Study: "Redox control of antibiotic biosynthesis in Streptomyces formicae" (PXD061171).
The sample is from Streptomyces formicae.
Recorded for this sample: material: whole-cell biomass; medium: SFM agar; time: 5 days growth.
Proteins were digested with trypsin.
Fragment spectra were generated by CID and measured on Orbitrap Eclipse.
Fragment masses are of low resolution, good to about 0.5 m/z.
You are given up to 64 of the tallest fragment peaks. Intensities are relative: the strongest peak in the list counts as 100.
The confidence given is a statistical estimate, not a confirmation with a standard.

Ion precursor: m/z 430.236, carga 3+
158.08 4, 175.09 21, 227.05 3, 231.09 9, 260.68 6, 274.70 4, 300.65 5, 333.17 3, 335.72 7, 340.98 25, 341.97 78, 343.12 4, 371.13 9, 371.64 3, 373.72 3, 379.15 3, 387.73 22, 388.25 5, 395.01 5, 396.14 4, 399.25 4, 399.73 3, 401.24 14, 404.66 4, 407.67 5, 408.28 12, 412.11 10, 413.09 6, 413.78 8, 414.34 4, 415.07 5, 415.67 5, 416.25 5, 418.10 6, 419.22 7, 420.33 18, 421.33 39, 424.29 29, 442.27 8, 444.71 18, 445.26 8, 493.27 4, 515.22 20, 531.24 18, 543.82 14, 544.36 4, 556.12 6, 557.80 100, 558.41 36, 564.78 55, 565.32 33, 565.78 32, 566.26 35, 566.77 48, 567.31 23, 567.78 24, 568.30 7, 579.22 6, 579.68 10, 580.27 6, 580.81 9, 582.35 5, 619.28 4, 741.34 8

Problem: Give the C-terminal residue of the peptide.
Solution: Arginine [R].

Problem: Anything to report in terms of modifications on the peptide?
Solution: Yes, the following: a TMTpro tag on the N-terminus.

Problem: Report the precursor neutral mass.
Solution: Using (m/z − 1.00728) × 3, the mass is 1287.686 Da.

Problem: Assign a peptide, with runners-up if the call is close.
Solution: (+304.21)-RSPENPER, 99%

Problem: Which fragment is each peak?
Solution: 175.09 is y1+, 401.24 is y3+, 515.22 is y4+, 741.34 is y6+, 371.13 is y6++, 231.09 is b1++, 387.73 is b4++, 444.71 is b5++, 493.27 is b6++, 557.80 is b7++, 531.24 is b2-NH3+, 424.29 is parent-H2O+++

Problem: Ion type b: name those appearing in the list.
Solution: b1, b4, b5, b6 and b7.

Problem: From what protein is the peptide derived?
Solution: Multi-component regulatory system-10 (KY5_1428c, A0A291Q4M0), residues 34 to 41.

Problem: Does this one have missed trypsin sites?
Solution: The chain stayed uncut after R1, which makes 1.

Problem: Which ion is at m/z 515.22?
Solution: The identity of the m/z 515.22 peak is y4+: the last 4 residues (NPER), charge 1+.